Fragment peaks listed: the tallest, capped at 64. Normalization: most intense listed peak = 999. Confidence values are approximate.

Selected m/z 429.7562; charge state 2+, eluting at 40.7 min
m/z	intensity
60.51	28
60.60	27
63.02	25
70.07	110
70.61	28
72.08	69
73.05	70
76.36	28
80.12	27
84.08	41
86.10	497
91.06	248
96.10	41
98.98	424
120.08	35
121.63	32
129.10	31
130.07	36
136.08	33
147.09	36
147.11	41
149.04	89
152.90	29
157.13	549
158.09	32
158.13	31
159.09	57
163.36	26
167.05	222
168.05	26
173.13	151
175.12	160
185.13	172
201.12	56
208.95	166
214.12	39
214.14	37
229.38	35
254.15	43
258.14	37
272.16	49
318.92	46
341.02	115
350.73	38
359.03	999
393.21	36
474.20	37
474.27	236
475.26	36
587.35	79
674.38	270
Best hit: ALSLGLER
Match confidence: 95%
Modified residues: none
Chemical formula: C37H67N11O12
Calculated monoisotopic mass: 857.4971 Da
Precursor mass error: +0.9 ppm
Intensity explained: 37%
Bond coverage: 4 of 7
Protein: Nudix hydrolase domain-containing protein (ASPBRDRAFT_117170, A0A1L9UY41)
Protein positions: 175-182
Species: Aspergillus brasiliensis
Measured neutral mass: 857.498 Da
Order taken from the database: A1-L2, G5-E7
Annotated peaks: 86.10 is Imm-L/I, 157.13 is a2+, 158.09 is y1-NH3+, 158.13 is a2+ iso1, 175.12 is y1+, 185.13 is b2+, 254.15 is b3-H2O+, 258.14 is internal-SLG, 272.16 is b3+, 474.27 is y4+, 587.35 is y5+, 674.38 is y6+

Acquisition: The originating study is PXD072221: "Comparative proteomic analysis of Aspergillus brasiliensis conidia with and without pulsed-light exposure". Species of origin: Aspergillus brasiliensis CBS 101740. Sample details: strain: CBS 101740; material: conidia; treatment: untreated control; dose: 0 J/cm2. Proteins were digested with trypsin. Acquisition was done on Q Exactive HF.